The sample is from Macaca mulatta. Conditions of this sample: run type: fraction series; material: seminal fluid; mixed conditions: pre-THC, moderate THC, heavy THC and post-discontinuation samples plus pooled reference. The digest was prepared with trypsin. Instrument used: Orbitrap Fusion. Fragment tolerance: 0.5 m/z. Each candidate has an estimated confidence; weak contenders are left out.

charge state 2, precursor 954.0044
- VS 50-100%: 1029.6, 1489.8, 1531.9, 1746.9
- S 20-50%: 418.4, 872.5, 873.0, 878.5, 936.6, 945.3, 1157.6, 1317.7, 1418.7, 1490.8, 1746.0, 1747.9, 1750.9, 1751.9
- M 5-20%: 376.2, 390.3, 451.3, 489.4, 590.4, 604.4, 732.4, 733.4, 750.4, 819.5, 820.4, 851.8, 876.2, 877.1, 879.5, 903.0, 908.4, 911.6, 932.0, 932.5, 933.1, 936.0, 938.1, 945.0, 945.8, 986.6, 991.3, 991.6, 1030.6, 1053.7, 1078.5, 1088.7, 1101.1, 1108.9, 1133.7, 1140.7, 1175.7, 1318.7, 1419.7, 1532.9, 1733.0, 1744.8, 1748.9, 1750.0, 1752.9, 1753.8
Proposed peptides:
1) [TMTpro]-IATC[Carbamidomethyl]QPLSGALDNSR | 0.99
Modified residues: a TMTpro tag on the N-terminus and carbamidomethylation on C4; Formula: C73[13C]7H136N22[15N]2O27S; Error: +2.1 ppm; Share of listed intensity explained: 55%; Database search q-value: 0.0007; Neutral mass: 1905.994 Da; Order not shown by the fragments: G9-A10, L11-D12, N13-S14
Ion assignments:
- 376.2: y3+
- 390.3: a1+
- 418.4: b1+
- 489.4: b2+
- 590.4: b3+
- 604.4: y5+
- 732.4: y7+
- 733.4: y7+ isotope
- 750.4: b4+
- 819.5: y8+
- 878.5: b5+
- 879.5: b5+ isotope
- 932.5: y9+
- 945.3: parent-H2O++
- 1029.6: y10+
- 1030.6: y10+ isotope
- 1088.7: b7+
- 1157.6: y11+
- 1175.7: b8+
- 1317.7: y12+
- 1318.7: y12+ isotope
- 1418.7: y13+
- 1419.7: y13+ isotope
- 1489.8: y14+
- 1490.8: y14+ isotope
- 1531.9: b12+
- 1532.9: b12+ isotope
- 1733.0: b14+